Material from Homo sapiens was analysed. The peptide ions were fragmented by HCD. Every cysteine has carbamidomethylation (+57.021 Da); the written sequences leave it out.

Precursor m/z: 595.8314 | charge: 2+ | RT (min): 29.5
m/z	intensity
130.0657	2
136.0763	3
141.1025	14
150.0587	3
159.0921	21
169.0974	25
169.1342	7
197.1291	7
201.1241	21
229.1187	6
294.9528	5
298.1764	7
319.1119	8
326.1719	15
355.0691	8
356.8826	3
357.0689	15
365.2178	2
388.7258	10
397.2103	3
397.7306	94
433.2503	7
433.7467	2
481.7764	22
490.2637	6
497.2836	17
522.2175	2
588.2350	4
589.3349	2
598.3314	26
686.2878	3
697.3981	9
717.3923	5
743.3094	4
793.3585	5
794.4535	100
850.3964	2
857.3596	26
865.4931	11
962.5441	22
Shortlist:
1. DLPAPVTPQPR (near certain, 99%)
PTMs: none
Formula: C53H87N15O16
Calculated monoisotopic mass: 1189.6455 Da
Share of listed intensity explained: 77%
Source protein: Nucleoporin NUP35 (NUP35, Q8NFH5)
Neutral mass: 1189.648 Da
Stretches of unproven order: D1-L2, P8-R11
What each peak is: 497.28 = y4, 598.33 = y5, 697.40 = y6, 794.45 = y7, 397.73 = y7^2, 865.49 = y8, 433.25 = y8^2, 962.54 = y9, 481.78 = y9^2, 229.12 = b2, 326.17 = b3, 397.21 = b4, 388.73 = y7-H2O^2, 201.12 = a2, 298.18 = a3, 141.10 = int(PA-CO), 169.10 = int(PA), 169.13 = int(PV-CO), 197.13 = int(PV), 365.22 = int(PAPV)